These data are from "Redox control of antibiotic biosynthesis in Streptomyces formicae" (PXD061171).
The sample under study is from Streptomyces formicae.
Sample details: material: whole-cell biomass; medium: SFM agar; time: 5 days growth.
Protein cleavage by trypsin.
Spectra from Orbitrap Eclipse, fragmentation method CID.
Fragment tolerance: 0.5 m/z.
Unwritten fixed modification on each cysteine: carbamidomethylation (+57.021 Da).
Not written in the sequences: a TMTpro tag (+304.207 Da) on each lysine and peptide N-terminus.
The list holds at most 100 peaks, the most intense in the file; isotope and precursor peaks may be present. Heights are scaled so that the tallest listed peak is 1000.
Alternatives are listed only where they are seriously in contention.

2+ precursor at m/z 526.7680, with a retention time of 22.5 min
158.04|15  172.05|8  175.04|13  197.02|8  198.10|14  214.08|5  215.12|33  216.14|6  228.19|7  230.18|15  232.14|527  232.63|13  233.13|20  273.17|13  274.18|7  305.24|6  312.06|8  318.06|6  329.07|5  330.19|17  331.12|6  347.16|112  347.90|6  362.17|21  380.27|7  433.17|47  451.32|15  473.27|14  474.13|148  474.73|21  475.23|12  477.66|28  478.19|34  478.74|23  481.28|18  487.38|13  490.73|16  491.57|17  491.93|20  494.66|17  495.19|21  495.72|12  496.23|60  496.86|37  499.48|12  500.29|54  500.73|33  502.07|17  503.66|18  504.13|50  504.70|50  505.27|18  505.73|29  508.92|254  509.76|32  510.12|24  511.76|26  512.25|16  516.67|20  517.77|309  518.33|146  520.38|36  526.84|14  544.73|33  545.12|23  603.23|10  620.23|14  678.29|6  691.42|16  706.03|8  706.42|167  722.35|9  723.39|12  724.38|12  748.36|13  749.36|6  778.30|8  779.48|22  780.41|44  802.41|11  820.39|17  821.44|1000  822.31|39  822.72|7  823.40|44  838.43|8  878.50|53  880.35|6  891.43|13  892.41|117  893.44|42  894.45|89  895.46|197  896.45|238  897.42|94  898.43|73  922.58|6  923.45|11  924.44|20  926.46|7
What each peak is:
* 232.14 = y2 +GR
* 347.16 = y3 +D
* 362.17 = b1 +G
* 433.17 = b2 +A
* 520.38 = b3 +S
* 706.42 = b5 +GE
* 821.44 = b6 +D
* 878.50 = b7 +G
* 215.12 = y2-NH3
* 517.77 = precursor-H2O²⁺
* 822.31 = b6 isotope
Assignment: GASGEDGR
Probability: 0.99
PTMs: only the fixed ones
Calculated mass: 1051.5219 Da
Mass error: -0.4 ppm
Cleavages seen: 6 of 7
Residues whose order the peaks leave open: G4-E5